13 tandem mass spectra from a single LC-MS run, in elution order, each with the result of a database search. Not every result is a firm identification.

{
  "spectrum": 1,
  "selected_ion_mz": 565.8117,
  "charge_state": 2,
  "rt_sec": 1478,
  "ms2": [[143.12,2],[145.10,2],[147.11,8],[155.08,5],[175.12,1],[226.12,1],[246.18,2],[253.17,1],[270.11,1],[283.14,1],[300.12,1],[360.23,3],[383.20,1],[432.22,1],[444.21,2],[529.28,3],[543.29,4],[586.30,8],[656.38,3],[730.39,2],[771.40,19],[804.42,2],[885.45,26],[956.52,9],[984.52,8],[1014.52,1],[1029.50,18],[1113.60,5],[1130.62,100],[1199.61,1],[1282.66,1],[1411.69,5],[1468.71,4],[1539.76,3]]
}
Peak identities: y1+ +K = 147.11; y2+ +V = 246.18; y3+ +N = 360.23; y7+ = 804.42; b4+ = 543.29; b5+ +I = 656.38; b6+ +D = 771.40; b7+ +N = 885.45; b8+ +V = 984.52; a1+ = 143.12; a8+ = 956.52; precursor+ = 1130.62
Matches:
- (+57.02)-LRSEIDNVK (0.65)
- other (0.35)

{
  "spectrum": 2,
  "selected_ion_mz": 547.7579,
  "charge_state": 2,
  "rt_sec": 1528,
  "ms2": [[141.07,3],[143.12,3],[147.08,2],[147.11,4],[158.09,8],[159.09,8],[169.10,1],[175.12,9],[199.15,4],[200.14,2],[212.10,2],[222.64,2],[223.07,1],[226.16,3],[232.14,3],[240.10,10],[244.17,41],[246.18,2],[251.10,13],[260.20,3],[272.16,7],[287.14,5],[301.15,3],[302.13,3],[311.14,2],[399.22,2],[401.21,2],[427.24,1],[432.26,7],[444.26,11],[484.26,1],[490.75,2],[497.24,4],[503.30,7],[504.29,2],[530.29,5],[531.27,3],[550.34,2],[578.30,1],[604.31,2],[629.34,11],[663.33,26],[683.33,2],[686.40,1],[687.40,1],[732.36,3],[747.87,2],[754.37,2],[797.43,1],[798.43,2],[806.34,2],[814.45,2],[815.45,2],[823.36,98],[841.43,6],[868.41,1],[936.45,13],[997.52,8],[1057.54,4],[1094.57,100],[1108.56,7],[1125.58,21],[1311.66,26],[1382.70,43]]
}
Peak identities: y1+ +R = 175.12; y2+ +G = 232.14; y4+ +TV = 432.26; y5+ +A = 503.30; y6+ +C(+57.02) = 663.33; y7+ +C(+57.02) = 823.36; y8+ +L = 936.45; b2+ +(+57.02)-TL = 272.16; y1-NH3+ = 158.09; y7-NH3+ = 806.34; a2+ = 244.17
Matches:
- (+57.02)-TLC(+57.02)C(+57.02)ATVGR (0.70)
- other (0.30)

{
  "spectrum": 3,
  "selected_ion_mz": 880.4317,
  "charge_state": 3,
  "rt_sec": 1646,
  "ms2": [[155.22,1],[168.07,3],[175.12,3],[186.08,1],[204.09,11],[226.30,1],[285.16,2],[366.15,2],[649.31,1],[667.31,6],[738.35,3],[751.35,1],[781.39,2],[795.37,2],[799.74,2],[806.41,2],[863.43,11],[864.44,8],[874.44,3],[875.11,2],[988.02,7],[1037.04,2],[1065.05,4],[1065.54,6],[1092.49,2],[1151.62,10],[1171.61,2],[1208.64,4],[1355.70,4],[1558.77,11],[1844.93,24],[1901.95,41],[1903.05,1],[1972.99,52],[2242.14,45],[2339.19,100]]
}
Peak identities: y8+ = 781.39; y19++ = 874.44; y20+ +P = 1844.93; y21+ +G = 1901.95; y22+ +A = 1972.99; b8+ = 667.31; b9+ +A = 738.35; b10+ +G = 795.37; b8-H2O+ = 649.31
Matches:
- GPPGE(+14.02)SGAAGPTGPIGSRGPSGPPGPDGNK (0.35)
- other (0.65)

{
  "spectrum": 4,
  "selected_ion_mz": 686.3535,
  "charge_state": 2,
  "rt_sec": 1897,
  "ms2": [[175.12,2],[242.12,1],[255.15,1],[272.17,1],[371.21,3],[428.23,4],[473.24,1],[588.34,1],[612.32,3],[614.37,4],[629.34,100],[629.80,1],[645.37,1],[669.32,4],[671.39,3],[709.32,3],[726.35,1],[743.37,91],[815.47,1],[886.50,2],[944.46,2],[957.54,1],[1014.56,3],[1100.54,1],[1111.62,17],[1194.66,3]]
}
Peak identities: y1+ +R = 175.12; y2+ +P = 272.17; y5+ +PPY = 629.34; b3+ +(+57.02)-RVD = 428.23; b6+ +TVD = 743.37; b9+ +PPY = 1100.54; y2-NH3+ = 255.15; y5-NH3+ = 612.32; b6-NH3+ = 726.35
Matches:
- (+57.02)-RVDTVDPPYPR (0.35)
- other (0.65)

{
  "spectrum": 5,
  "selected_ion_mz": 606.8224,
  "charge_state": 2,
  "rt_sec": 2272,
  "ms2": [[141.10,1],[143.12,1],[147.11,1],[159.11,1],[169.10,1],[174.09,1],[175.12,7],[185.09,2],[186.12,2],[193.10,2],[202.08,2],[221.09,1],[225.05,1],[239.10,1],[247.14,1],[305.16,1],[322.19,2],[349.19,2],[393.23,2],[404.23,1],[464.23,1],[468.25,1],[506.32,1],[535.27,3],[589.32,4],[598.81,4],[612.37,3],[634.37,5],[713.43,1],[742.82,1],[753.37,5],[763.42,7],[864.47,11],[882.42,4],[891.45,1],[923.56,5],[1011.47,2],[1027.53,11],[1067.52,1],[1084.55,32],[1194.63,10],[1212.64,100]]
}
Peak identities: y1+ +R = 175.12; y2+ +F = 322.19; y3+ +A = 393.23; y4+ +L = 506.32; y5+ +Q = 634.37; y6+ +Q(+0.98) = 763.42; y7+ +T = 864.47; y8+ +Y = 1027.53; y9+ +G = 1084.55; b2+ +KG = 186.12; b3+ +Y = 349.19; y2-NH3+ = 305.16; y9-NH3+ = 1067.52; b2-NH3+ = 169.10; precursor+ = 1212.64
Matches:
- KGYTQ(+0.98)QLAFR (0.98)
Cleavages seen: 9 of 9
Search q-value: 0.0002

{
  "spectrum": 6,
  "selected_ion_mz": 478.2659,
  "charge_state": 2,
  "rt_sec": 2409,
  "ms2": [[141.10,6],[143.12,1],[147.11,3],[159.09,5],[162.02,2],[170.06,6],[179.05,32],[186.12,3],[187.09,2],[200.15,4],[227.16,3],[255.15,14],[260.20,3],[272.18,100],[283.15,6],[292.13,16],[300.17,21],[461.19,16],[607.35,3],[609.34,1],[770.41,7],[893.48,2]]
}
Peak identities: y1+ +K = 147.11; y2+ +L = 260.20; y5+ +AFE = 607.35; y6+ +Y = 770.41; b1+ +(+57.02)-K = 186.12
Matches:
- (+57.02)-KYAFELK (0.35)
- K(+57.02)YAFELK (0.05)
- other (0.60)

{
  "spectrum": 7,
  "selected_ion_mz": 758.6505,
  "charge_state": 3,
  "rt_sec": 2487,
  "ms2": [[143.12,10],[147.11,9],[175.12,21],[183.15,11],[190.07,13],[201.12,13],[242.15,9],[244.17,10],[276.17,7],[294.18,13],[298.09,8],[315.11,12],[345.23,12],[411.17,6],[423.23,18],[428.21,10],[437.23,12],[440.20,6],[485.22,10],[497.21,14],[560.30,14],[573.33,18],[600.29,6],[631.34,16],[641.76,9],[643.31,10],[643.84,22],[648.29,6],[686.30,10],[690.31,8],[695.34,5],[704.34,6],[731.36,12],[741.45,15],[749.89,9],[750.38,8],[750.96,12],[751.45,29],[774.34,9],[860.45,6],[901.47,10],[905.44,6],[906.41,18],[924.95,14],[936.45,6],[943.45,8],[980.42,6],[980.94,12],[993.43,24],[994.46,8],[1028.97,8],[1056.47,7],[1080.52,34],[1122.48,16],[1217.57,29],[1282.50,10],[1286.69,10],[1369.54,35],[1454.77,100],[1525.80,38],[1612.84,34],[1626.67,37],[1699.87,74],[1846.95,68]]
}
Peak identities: y1+ +R = 175.12; y2+ +T = 276.17; y3+ +F = 423.23; y4+ +H = 560.30; y5+ +A = 631.34; y8+ +SC(+57.02)D = 993.43; y8++ = 497.21; y9+ +E = 1122.48; y10+ +C(+57.02) = 1282.50; y10++ = 641.76; y11+ +S = 1369.54; y14+ +SGL = 1626.67; y17++ +IGY = 980.42; y18++ +P = 1028.97; y18+++ = 686.30; b2+ +(+57.02)-C(+57.02)P = 315.11; b4+ +IG = 485.22; b5+ +Y = 648.29; b8+ +SGL = 905.44; b7-H2O+ = 774.34; a1+ = 190.07
Matches:
- (+57.02)-C(+57.02)PIGYSGLSC(+57.02)ESC(+57.02)DAHFTR (0.85)
- other (0.15)
Cleavages seen: 13 of 18
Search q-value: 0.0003
Protein: Basement membrane-specific heparan sulfate proteoglycan core protein (HSPG2, P98160)

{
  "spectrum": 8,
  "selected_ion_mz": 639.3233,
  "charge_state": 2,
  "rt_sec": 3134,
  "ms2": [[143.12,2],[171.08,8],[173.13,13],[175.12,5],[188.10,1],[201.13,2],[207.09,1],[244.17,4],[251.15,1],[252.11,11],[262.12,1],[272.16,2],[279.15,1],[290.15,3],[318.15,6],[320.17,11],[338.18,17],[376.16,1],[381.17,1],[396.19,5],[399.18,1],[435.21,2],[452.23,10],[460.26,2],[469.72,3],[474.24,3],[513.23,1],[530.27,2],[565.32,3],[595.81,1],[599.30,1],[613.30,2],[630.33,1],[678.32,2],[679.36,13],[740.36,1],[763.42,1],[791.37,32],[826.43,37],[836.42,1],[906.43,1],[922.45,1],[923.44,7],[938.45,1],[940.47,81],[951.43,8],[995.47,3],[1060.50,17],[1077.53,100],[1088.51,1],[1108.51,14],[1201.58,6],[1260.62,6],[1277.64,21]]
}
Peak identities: y1+ +R = 175.12; y4+ +INY = 565.32; y5+ +N = 679.36; y8+ +HNF = 1077.53; y9++ +I = 595.81; b2+ +SI = 201.13; b3+ +H = 338.18; b4+ +N = 452.23; b5+ +F = 599.30; b7+ +NI = 826.43; b8+ +N = 940.47; y8-NH3+ = 1060.50; b3-H2O+ = 320.17; b8-H2O+ = 922.45; b8-NH3+ = 923.44; a2+ = 173.13; precursor+ = 1277.64; internal IH = 251.15; internal HN = 252.11; internal NF = 262.12; internal NFN = 376.16
Matches:
- SIHNFNINYR (0.99)
Cleavages seen: 9 of 9
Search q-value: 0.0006
Protein: Bone marrow proteoglycan (PRG2, P13727)

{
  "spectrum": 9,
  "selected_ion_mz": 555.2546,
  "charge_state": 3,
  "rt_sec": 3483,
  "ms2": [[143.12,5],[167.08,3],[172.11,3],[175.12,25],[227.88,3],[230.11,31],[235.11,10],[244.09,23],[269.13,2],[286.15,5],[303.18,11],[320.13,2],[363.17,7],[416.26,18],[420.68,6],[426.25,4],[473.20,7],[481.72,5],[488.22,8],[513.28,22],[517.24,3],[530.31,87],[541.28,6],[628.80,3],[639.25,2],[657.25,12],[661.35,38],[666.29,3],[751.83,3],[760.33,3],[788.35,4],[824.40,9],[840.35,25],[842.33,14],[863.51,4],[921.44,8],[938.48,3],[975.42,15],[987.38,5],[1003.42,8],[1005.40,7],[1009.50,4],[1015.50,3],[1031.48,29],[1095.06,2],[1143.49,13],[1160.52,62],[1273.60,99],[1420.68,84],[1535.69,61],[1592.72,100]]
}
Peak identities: y1+ +R = 175.12; y2+ +Q = 303.18; y3+ +L = 416.26; y4+ +N = 530.31; y5+ +M = 661.35; y6+ +Y = 824.40; y8+ +AN = 1009.50; y9+ +E(+21.98) = 1160.52; y10+ +L = 1273.60; y11+ +F = 1420.68; y12+ +D = 1535.69; y13+ +G = 1592.72; b3+ +AGD = 244.09; b8+ = 840.35; b9+ +Y = 1003.42; y2-NH3+ = 286.15; y4-NH3+ = 513.28; y7-NH3+ = 921.44; y9-NH3+ = 1143.49; y10-NH3++ = 628.80; y13-NH3++ = 788.35; a9+ = 975.42; internal GDF = 320.13
Matches:
- AGDFLEANYMNLQR + a sodium ion in place of a proton (+21.982 Da) (site open) (0.90)
Protein: Complement C3 (C3, P01024)

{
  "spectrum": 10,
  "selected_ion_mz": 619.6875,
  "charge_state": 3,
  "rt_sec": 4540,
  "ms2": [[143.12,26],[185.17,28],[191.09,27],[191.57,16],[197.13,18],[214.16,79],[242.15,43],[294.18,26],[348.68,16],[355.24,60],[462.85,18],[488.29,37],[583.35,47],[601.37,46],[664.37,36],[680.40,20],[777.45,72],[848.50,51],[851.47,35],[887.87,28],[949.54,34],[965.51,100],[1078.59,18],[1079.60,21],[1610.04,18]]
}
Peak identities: y4+ = 488.29; y5+ +L = 601.37; y7+ +SY = 851.47; y8+ +N = 965.51; y9+ +I = 1078.59; b2+ +(+57.02)-AL = 242.15; b3+ +L = 355.24; b5+ +VE = 583.35; b6+ +P = 680.40; a2+ = 214.16
Matches:
- (+57.02)-ALLVEPVINSYLLAER (0.75)
- other (0.25)

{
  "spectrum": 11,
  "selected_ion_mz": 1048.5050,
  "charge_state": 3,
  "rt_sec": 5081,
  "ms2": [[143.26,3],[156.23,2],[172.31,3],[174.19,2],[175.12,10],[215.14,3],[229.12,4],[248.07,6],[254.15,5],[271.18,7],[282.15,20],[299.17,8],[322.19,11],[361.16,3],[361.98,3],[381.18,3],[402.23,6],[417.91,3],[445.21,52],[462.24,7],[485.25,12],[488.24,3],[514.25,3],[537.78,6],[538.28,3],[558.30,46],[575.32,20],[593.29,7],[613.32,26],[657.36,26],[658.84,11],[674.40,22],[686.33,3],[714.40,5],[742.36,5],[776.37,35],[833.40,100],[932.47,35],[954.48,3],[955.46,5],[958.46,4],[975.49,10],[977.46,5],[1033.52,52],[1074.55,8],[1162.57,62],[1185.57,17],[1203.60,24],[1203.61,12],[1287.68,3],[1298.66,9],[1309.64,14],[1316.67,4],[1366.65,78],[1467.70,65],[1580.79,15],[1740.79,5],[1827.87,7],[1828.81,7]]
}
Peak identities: none
Matches: none found

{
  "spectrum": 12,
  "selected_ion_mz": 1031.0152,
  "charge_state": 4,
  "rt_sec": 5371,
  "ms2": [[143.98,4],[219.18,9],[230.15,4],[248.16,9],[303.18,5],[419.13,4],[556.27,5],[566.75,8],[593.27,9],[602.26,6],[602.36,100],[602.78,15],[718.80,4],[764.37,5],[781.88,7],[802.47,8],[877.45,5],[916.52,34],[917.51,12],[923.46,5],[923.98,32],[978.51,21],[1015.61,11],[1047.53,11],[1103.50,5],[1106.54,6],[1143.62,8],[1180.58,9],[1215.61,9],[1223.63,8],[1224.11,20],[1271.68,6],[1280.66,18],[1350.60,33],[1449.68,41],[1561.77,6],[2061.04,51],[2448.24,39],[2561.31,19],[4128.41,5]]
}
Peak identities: y2+ +TK = 248.16; y6+ = 602.36; y8+ +SL = 802.47; y9+ +N = 916.52; y11+ +QV = 1143.62; y14+ +C(+57.02)EE = 1561.77; y22++ = 1223.63; b10++ = 566.75; b12+ +AF = 1350.60; b13+ +V = 1449.68; b14++ +L = 781.88; b22++ = 1224.11; b23++ +I = 1280.66; y2-H2O+ = 230.15; b11-H2O++ = 593.27; b22-NH3++ = 1215.61; precursor++ = 2061.04; internal C(+57.02)EE = 419.13
Matches:
- NN(+0.98)NEKDMALTAFVLISLQEAKDIC(+57.02)EEQVNSLPGSITK (0.35)
- NNN(+0.98)EKDMALTAFVLISLQEAKDIC(+57.02)EEQVNSLPGSITK (0.25)
- N(+0.98)NNEKDMALTAFVLISLQEAKDIC(+57.02)EEQVNSLPGSITK (0.20)
- other (0.20)
Protein: Complement C3 (C3, P01024)

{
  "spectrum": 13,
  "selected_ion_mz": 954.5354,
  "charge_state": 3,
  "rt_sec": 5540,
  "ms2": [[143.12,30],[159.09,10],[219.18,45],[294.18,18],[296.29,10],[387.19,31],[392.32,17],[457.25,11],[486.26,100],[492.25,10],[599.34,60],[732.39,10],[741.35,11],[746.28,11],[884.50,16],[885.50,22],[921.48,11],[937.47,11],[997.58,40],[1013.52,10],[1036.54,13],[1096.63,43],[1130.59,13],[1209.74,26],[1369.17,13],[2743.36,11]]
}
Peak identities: y2+ +FK = 294.18; y3+ +Y = 457.25; y7+ = 884.50; y8+ +L = 997.58; y9+ +V = 1096.63; y10+ +L = 1209.74; b3+ +(+57.02)-ITD = 387.19; b4+ +V = 486.26; b5+ +I = 599.34; a1+ = 143.12
Matches:
- (+57.02)-ITDVIPSEAINELTVLVLVNTIYFK (0.40)
- other (0.60)

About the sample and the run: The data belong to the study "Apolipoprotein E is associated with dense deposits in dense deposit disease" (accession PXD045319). The sample was sourced from Homo sapiens. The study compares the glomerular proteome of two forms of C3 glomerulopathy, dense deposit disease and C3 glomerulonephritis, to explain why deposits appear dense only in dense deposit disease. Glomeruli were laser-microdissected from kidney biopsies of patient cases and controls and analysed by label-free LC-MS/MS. Conditions of this sample: material: laser-microdissected glomeruli (FFPE kidney biopsy); clinical group: C3 glomerulonephritis. The digest was prepared with trypsin.